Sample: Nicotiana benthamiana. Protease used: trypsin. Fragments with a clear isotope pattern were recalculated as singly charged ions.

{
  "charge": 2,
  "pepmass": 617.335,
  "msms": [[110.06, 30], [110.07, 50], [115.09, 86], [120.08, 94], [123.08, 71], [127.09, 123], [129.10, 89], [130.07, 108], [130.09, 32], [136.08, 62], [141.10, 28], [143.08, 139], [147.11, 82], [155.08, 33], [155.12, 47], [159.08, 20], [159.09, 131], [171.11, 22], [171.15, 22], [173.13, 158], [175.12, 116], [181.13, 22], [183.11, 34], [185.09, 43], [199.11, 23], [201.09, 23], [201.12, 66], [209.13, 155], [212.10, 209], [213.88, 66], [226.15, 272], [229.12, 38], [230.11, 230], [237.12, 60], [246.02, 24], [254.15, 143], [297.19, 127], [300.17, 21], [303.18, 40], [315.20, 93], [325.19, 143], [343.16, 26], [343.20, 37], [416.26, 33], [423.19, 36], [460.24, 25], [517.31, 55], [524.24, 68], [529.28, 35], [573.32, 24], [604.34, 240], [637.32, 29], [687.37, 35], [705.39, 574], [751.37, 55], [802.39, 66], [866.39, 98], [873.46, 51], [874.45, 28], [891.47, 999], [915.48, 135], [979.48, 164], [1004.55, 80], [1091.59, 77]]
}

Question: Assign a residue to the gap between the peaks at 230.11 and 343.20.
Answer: The gap equals 113.09 and corresponds to leucine or isoleucine (L/I), which has a residue mass of 113.08.

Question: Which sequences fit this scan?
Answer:
  AASIWTSTLQR [99%]

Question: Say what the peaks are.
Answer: 891.47: y7, 705.39: y6, 604.34: y5, 230.11: b3, 212.10: b3-H2O, 173.13: int(SI-CO), 325.19: b4-H2O, 143.08: b2, 159.09: immonium W, 175.12: y1, 315.20: a4, 115.09: a2, 1004.55: y8, 1091.59: y9, 201.12: int(SI), 517.31: y4, 873.46: y7-H2O, 303.18: y2, 343.20: b4, 529.28: b5, 183.11: int(SI-H2O), 416.26: y3, 874.45: y7-NH3, 300.17: int(IW), 159.08: int(AS)

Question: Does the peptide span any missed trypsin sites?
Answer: No site was missed.

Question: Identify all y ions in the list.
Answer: y1, y2, y3, y4, y5, y6, y7, y8 and y9.

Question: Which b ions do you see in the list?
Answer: b2, b3, b4 and b5.